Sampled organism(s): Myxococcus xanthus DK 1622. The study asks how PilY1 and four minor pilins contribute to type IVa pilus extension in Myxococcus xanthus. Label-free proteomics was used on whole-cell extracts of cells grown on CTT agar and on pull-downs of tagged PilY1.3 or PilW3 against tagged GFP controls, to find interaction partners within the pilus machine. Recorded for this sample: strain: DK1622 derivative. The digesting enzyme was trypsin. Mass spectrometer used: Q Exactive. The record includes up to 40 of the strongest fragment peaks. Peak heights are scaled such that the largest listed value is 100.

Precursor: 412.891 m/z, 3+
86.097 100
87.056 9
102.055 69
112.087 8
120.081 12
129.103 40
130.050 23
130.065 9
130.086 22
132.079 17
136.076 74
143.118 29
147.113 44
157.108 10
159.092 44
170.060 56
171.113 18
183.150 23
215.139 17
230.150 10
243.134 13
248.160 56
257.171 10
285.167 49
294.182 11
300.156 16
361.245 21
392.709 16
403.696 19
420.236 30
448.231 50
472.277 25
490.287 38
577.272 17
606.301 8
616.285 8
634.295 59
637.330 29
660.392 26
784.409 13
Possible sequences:
1) RQYEGIEITK (very strong, 99%)
Modified residues: none; Molecular formula: C54H89N15O18; Theoretical neutral mass: 1235.6510 Da; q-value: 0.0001; Protein match: Protein ImpD (MXAN_4809, Q1D303); Position in protein: 55-64; Neutral mass: 1235.651 Da; Order not shown by the fragments: R1-Q2
Ion assignments: 147.113 (y1), 248.160 (y2), 361.245 (y3), 490.287 (y4), 660.392 (y6), 285.167 (b2), 448.231 (b3), 577.272 (b4), 634.295 (b5), 129.103 (y1-H2O), 130.086 (y1-NH3), 230.150 (y2-H2O), 472.277 (y4-H2O), 616.285 (b5-H2O), 257.171 (a2), 420.236 (a3), 606.301 (a5), 143.118 (int(GI-CO)), 171.113 (int(GI)), 215.139 (int(IT)), 243.134 (int(IE)), 300.156 (int(EGI)), 86.097 (L/I immonium), 102.055 (E immonium), 112.087 (R-NH3 immonium), 136.076 (Y immonium)